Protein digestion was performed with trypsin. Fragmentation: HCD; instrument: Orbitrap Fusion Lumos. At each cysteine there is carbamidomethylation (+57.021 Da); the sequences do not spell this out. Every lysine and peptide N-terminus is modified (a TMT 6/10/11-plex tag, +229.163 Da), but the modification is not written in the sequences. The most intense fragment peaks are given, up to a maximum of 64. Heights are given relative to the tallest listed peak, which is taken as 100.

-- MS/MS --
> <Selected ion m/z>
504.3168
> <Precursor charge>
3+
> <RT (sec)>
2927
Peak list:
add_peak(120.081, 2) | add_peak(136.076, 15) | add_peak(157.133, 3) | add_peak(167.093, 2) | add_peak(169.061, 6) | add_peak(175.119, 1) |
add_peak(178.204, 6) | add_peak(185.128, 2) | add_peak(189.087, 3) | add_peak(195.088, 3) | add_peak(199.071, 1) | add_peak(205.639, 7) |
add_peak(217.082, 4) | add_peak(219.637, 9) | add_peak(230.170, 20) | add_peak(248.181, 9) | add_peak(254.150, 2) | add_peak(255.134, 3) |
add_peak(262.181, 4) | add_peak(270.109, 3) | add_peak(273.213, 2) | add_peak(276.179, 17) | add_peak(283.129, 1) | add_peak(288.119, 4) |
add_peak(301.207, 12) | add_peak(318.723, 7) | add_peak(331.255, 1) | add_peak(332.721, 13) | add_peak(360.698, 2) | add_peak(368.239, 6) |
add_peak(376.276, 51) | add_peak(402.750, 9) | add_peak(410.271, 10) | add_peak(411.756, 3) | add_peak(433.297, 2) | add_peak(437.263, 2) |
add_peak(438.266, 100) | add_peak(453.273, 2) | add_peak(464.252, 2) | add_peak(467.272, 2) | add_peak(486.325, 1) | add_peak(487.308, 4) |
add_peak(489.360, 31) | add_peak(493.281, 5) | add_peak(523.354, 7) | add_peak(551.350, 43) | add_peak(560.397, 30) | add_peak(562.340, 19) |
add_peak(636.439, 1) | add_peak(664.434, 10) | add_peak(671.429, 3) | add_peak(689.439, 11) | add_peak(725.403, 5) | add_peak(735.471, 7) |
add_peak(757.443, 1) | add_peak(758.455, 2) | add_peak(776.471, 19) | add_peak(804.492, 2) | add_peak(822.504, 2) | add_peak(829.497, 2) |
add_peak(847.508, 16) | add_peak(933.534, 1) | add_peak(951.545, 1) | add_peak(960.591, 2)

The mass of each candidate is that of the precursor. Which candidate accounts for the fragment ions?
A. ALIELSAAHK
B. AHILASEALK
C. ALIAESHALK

Candidate B.

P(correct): 99%
Explained peaks: 376.28 [y1] | 489.36 [y2] | 560.40 [y3] | 689.44 [y4] | 776.47 [y5] | 847.51 [y6] | 960.59 [y7] | 301.21 [b1] | 438.27 [b2] | 219.64 [b2 2+] | 551.35 [b3] | 276.18 [b3 2+] | 664.43 [b4] | 332.72 [b4 2+] | 735.47 [b5] | 368.24 [b5 2+] | 822.50 [b6] | 411.76 [b6 2+] | 951.55 [b7] | 671.43 [y4-H2O] | 758.46 [y5-H2O] | 829.50 [y6-H2O] | 804.49 [b6-H2O] | 402.75 [b6-H2O 2+] | 933.53 [b7-H2O] | 467.27 [b7-H2O 2+] | 273.21 [a1] | 410.27 [a2] | 523.35 [a3] | 636.44 [a4] | 157.13 [internal-LA-CO] | 185.13 [internal-LA] | 189.09 [internal-SE-CO] | 199.07 [internal-SE-H2O] | 217.08 [internal-SE] | 270.11 [internal-ASE-H2O] | 288.12 [internal-ASE] | 230.17 [whole tag]